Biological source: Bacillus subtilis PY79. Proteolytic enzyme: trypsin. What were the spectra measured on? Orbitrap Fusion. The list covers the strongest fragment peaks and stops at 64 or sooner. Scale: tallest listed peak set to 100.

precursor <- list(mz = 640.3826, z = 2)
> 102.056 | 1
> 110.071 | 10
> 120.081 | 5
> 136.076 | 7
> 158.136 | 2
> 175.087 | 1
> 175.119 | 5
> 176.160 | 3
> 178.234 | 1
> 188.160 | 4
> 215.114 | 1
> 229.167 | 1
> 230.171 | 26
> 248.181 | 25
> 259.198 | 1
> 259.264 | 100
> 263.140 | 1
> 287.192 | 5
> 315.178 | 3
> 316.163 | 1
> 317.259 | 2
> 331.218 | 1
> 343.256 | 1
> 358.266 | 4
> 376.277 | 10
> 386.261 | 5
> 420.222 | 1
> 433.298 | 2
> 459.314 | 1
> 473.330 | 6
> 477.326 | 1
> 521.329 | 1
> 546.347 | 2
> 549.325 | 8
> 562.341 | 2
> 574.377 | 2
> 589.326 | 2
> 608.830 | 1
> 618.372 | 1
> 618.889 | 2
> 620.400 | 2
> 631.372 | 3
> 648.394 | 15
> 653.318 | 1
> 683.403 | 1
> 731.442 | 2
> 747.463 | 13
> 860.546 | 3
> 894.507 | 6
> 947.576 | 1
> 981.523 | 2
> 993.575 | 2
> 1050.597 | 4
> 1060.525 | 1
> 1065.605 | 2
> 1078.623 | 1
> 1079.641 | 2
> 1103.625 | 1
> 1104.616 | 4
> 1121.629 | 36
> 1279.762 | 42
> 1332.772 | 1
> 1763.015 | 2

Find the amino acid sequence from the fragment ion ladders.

The precursor at m/z 640.3826, charge 2+, has a neutral mass of 1278.751 Da.

y series from the C-terminal end, starting value H2O + H+ (19.018):
y1 175.119: +156.101 = R
y(n) 420.222: +245.103 = possibly M + N
y(n) 731.442: +311.220 = an unassigned stretch
y(n) 894.507: +163.065 = Y
y(n) 993.575: +99.068 = V
Delta (MH+ - last y): 286.18 = G with the terminal +229.16

b series, reading in from the N-terminus, initial value a proton (1.007):
b1 287.192: +286.185 = G with the terminal +229.16
b2 386.261: +99.069 = V
b3 549.325: +163.064 = Y
b4 648.394: +99.069 = V
b5 747.463: +99.069 = V
b6 860.546: +113.083 = L/I
b7 947.576: +87.030 = S
MH+ - H2O - last b ion: 314.17 = an unassigned stretch

The complement of y 175.119 lies 158.07 from b 947.576: possibly A + S, or G + T

From these steps alone: [TMT6plex]-GVYVVLS{158.07}R. Read L as L or I.

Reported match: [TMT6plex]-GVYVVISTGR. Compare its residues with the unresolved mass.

Gap 158.07 -> TG (158.069)
Peptide mass: 1278.750 Da (calculated).

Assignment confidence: 99%
Explained peaks: precursor = 1279.76; tag ion = 230.17; b4 = 648.39; b5 = 747.46; b3 = 549.33; imm. Y = 136.08; y8 = 894.51; y1 = 175.12; b2 = 386.26; b1 = 287.19; a2 = 358.27; b6 = 860.55; y3-H2O = 315.18; precursor-H2O++ = 631.37; y9 = 993.58; y7 = 731.44; a4 = 620.40; y2-NH3 = 215.11; a3 = 521.33; y4 = 420.22; a1 = 259.20; y3-NH3 = 316.16; b7 = 947.58